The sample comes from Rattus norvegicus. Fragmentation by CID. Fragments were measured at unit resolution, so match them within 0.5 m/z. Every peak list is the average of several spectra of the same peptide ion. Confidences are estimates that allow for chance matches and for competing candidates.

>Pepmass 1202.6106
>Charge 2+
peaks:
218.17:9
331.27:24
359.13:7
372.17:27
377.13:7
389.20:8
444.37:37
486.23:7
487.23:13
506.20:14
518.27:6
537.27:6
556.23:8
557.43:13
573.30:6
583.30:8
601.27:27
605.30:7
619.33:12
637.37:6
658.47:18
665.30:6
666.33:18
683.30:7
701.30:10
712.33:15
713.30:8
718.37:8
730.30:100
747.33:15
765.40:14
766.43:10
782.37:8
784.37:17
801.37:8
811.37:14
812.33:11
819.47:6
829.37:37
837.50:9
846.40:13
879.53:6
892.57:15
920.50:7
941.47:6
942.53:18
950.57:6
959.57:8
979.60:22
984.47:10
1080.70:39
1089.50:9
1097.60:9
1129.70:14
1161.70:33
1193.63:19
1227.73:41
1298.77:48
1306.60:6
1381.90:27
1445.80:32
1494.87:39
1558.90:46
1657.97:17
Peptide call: QLM(ox)DNEVLM(ox)AFTSYATIILAK
Confidence: 99%
Other contenders: none
Modifications: oxidation on M3 and oxidation on M9 | Chemical formula: C107H174N24O34S2 | Protein's organism: Rattus norvegicus | Order not shown by the fragments: Q1-M3, D4-E6, Y14-A15, A20-K21
Annotation: y2 = 218.17; y3 = 331.27; y4 = 444.37; y5 = 557.43; y6 = 658.47; y8 = 892.57; y9 = 979.60; y10 = 1080.70; y11 = 1227.73; y12 = 1298.77; y13 = 1445.80; y14 = 1558.90; y15 = 1657.97; b3 = 389.20; b6 = 747.33; b7 = 846.40; b8 = 959.57; y11-H2O^2 = 605.30; b3-NH3 = 372.17; b4-H2O = 486.23; b4-NH3 = 487.23; b5-NH3 = 601.27; b6-NH3 = 730.30; b8-H2O = 941.47; b8-NH3 = 942.53; b9-NH3 = 1089.50; b11-H2O = 1306.60; b7-NH3 or y15^2 = 829.37; precursor-H2O^2 = 1193.63